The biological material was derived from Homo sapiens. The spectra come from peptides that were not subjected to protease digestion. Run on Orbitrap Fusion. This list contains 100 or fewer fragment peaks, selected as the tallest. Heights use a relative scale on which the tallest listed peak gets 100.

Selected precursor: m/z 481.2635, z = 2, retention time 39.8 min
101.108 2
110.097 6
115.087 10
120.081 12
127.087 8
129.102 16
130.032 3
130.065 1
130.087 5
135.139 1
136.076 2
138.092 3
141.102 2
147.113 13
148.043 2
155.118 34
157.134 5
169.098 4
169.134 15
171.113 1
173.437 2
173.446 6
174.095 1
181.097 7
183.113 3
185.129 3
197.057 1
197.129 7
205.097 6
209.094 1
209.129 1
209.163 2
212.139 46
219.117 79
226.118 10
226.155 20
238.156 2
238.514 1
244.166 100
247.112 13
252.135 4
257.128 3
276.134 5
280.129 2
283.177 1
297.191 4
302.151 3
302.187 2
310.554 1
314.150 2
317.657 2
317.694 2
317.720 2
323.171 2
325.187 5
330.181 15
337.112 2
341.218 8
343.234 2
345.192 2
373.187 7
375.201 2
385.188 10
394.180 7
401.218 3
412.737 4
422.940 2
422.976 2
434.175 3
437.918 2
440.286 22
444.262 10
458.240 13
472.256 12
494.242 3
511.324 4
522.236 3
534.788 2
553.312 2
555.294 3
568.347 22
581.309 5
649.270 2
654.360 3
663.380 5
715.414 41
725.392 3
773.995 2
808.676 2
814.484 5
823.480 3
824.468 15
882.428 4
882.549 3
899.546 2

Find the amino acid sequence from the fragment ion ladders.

The neutral mass of the precursor (m/z 481.2635, 2+) is 960.512 Da.

The y series is read from the C-terminus and starts from water plus a proton (19.018):
y1 147.113: +128.095 = K
y2 244.166: +97.053 = P
y3 343.234: +99.068 = V
y4 440.286: +97.052 = P
y5 511.324: +71.038 = A
y6 568.347: +57.023 = G
y7 715.414: +147.067 = F
y8 814.484: +99.070 = V
Taking the last y ion from MH+ leaves 147.04 = M(+15.99)

b series, N-terminal end first, starting from the mass of a proton (1.007):
b2 247.112: +246.105 = a gap, perhaps M(+15.99) + V
b3 394.180: +147.068 = F
b? 522.236: +128.056 = a gap, perhaps Q, or A + G

Match = M(+15.99)VFGAPVPK, mass (calc.) = 960.510 Da.

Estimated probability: 99%
Peak assignments:
y2 244.17
a2 219.12
y7 715.41
y6 568.35
y4 440.29
y2-H2O 226.16
y1-H2O 129.10
b3-CH4SO 330.18
int. PV-CO 169.13
y1 147.11
b2 247.11
b5-CH4SO 458.24
imm(F) 120.08
parent-H2O++ 472.26
int. GAP 226.12
int. FGAP 373.19
b3 394.18
int. PV 197.13
int. FG 205.10
int. FGA 276.13
int. GAPV 325.19
y8 814.48
y1-NH3 130.09
y5 511.32
int. AP 169.10
b7-CH4SO 654.36
a5 494.24
b6-CH4SO 555.29
b2-CH4SO 183.11
b5 522.24
y3 343.23
int. VFGA 375.20
int. AP-CO 141.10
imm(K) 101.11